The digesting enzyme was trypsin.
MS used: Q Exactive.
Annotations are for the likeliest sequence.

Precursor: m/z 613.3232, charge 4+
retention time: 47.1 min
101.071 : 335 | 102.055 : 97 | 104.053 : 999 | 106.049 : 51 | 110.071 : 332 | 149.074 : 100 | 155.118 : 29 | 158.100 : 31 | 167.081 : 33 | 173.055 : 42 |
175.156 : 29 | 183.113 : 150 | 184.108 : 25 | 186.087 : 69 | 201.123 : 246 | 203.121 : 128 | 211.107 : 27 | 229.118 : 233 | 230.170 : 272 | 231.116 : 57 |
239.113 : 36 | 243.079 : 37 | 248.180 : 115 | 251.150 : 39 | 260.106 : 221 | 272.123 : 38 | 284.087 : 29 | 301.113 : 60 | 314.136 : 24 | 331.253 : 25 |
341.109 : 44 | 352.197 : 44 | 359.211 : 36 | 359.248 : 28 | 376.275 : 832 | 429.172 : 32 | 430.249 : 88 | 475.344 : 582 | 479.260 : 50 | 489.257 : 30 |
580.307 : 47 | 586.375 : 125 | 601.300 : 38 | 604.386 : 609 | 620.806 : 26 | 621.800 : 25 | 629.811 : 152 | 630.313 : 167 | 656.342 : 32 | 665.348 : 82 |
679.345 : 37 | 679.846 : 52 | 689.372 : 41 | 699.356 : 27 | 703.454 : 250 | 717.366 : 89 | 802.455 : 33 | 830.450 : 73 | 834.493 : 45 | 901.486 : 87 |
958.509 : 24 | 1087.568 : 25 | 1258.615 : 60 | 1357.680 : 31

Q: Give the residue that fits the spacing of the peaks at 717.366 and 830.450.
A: Observed difference: 113.084. Matching residue: leucine or isoleucine (L/I). Residue mass: 113.084.

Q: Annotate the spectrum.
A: y(1) at 376.275, y(2) at 475.344, y(3) at 604.386, y(4) at 703.454, y(5) at 834.493, b(2) at 229.118, b(4) at 479.260, b(5) at 580.307, b(6) at 717.366, b(7) at 830.450, b(8) at 901.486, b(9) at 958.509, b(11)²⁺ at 601.300, b(12) at 1258.615, b(12)²⁺ at 629.811, b(13) at 1357.680, b(13)²⁺ at 679.345, y(1)-NH3 at 359.248, y(3)-H2O at 586.375, b(2)-H2O at 211.107, b(6)-H2O at 699.356, b(12)-H2O²⁺ at 620.806, a(2) at 201.123, a(6) at 689.372, a(7) at 802.455, internal-DG at 173.055, internal-GQ at 186.087, internal-VM-CO at 203.121, internal-VM at 231.116, internal-HT at 239.113, internal-LH at 251.150, internal-MQ at 260.106, internal-DGV at 272.123, internal-GQD at 301.113, internal-LHT at 352.197, internal-LHTH at 489.257, immonium Q at 101.071, immonium E at 102.055, immonium M at 104.053, immonium H at 110.071, whole tag at 230.170, b(12)²⁺ 13C at 630.313, b(13)²⁺ 13C at 679.846

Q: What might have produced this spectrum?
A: VELHTHLAGQDGVMQMVEVK[TMT6plex]
ID confidence: 99%